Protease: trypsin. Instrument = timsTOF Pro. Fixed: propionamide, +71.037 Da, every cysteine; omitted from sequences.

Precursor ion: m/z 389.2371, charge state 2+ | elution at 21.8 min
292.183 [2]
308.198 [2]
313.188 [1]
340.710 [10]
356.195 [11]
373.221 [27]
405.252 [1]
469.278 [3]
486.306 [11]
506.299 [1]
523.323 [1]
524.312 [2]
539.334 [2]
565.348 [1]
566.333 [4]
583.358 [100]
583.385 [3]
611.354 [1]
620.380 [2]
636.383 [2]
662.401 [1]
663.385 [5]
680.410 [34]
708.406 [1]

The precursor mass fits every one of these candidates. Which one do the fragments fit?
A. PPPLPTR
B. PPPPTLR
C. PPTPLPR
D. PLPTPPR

Option: A; peptide: PPPLPTR.

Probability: 99%
Annotation:
mz,ion
583.36,y5
680.41,y6
373.22,y3
356.20,y3-NH3
486.31,y4
340.71,y6²⁺
663.39,y6-NH3
566.33,y5-NH3
469.28,y4-NH3
292.18,y5²⁺
308.20,internal PPL
565.35,y5-H2O
405.25,b4
506.30,internal PPLPT
662.40,y6-H2O